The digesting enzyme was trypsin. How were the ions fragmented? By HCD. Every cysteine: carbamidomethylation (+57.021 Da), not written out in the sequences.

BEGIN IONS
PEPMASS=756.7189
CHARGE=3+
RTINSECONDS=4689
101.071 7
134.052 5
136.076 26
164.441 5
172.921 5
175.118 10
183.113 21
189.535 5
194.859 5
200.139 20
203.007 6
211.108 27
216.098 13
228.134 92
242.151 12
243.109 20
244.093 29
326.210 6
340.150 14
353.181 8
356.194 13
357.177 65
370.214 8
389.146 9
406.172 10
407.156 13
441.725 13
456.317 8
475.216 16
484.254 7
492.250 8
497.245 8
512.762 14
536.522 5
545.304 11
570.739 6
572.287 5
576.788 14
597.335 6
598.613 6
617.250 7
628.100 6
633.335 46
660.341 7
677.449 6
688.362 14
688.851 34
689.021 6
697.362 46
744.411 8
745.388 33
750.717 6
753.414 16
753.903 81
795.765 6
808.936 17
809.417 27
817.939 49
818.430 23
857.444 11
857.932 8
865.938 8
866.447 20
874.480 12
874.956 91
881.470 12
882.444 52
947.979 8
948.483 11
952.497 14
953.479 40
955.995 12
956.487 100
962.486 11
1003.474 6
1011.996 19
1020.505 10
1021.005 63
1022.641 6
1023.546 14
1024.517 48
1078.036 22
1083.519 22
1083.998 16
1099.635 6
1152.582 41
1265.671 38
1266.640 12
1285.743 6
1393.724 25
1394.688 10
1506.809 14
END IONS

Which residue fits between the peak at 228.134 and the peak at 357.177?
For a gap of 129.043, the match is glutamate (E), with residue mass 129.043.

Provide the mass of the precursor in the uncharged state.
By the relation M = (m/z − 1.00728) × 3, M is 2267.135 Da.

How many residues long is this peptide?
Residue count: 19.

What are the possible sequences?
LNEYNQLQLQAAHAQ[Deamidated]EQIR
Conf.: 95%
Not ruled out: none

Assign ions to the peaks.
| m/z | ion |
|---|---|
| 175.118 | y1 +R |
| 545.304 | y4 +EQI |
| 745.388 | y6 +AQ[Deamidated] |
| 882.444 | y7 +H |
| 441.725 | y7(2+) |
| 953.479 | y8 +A |
| 1024.517 | y9 +A |
| 512.762 | y9(2+) |
| 1152.582 | y10 +Q |
| 576.788 | y10(2+) |
| 1265.671 | y11 +L |
| 633.335 | y11(2+) |
| 1393.724 | y12 +Q |
| 697.362 | y12(2+) |
| 1506.809 | y13 +L |
| 753.903 | y13(2+) |
| 817.939 | y14(2+) +Q |
| 874.956 | y15(2+) +N |
| 956.487 | y16(2+) +Y |
| 1021.005 | y17(2+) +E |
| 1078.036 | y18(2+) +N |
| 228.134 | b2 +LN |
| 357.177 | b3 +E |
| 1003.474 | b8 |
| 688.362 | y12-H2O(2+) |
| 688.851 | y12-NH3(2+) |
| 808.936 | y14-H2O(2+) |
| 809.417 | y14-NH3(2+) |
| 865.938 | y15-H2O(2+) |
| 866.447 | y15-NH3(2+) |
| 947.979 | y16-NH3(2+) |
| 1011.996 | y17-H2O(2+) |
| 211.108 | b2-NH3 |
| 340.150 | b3-NH3 |
| 617.250 | b5-NH3 |
| 200.139 | a2 |
| 750.717 | precursor-H2O(3+) |
| 216.098 | internal NE-CO |
| 242.151 | internal QL |
| 243.109 | internal NQ |
| 244.093 | internal NE |
| 356.194 | internal NQL |
| 389.146 | internal NEY-H2O |
| 406.172 | internal YNQ |
| 407.156 | internal NEY |
| 484.254 | internal NQLQ |
| 101.071 | immonium Q |
| 136.076 | immonium Y |
| 948.483 | y16-NH3(2+) 13C |

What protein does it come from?
Alpha-S1-casein (CSN1S1, P47710), residues 106 to 124.

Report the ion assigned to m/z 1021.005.
m/z 1021.005, ion y17(2+), the last 17 residues (EYNQLQLQAAHAQEQIR), charge 2+.

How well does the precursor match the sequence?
+2.4 ppm, based on a calculated m/z of 756.7171.